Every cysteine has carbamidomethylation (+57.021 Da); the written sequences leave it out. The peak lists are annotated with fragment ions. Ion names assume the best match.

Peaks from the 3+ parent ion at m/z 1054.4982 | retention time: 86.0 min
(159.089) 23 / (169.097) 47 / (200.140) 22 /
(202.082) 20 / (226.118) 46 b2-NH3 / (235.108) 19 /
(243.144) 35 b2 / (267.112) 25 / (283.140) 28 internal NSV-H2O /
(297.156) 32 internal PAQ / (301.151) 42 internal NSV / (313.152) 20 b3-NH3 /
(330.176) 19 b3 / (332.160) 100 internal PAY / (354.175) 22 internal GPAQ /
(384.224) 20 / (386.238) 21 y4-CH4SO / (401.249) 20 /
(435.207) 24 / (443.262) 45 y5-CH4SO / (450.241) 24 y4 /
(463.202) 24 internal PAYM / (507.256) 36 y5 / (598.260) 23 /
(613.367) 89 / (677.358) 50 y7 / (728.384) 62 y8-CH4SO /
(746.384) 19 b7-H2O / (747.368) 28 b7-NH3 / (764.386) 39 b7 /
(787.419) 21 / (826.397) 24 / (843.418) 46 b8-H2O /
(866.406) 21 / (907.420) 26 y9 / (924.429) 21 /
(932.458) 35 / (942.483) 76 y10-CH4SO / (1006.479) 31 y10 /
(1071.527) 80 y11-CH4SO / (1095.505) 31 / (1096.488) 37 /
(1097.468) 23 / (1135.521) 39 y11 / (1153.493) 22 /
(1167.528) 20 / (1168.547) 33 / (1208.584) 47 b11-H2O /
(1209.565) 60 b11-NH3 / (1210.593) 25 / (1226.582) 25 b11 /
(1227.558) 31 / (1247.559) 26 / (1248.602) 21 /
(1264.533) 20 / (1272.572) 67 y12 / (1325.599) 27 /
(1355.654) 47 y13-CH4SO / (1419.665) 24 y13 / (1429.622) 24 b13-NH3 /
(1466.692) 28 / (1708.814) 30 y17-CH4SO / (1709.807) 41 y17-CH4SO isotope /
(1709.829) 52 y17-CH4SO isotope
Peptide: KNSVFSTPAYMYGPAQFHEVDDGIGGM[Oxidation]VK - very likely
Modifications: oxidation on M27
Calculated mass: 3160.4634 Da
Mass error: +3.0 ppm
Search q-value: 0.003
From protein: DJ-1/PfpI domain-containing protein (g.25156, A0A1B6FG62)
Location: 116-144

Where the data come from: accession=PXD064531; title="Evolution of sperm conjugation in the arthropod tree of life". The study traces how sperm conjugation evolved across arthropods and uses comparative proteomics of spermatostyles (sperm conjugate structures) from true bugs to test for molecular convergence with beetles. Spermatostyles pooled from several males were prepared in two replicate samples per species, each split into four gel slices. Sample details: organism: Cuerna striata; material: spermatostyles (pooled from several males); extract: SDS-PAGE gel slice, in-gel tryptic digest; fraction: gel slice 4. The protein sample was treated with trypsin for digestion. Instrument: Orbitrap Fusion Lumos.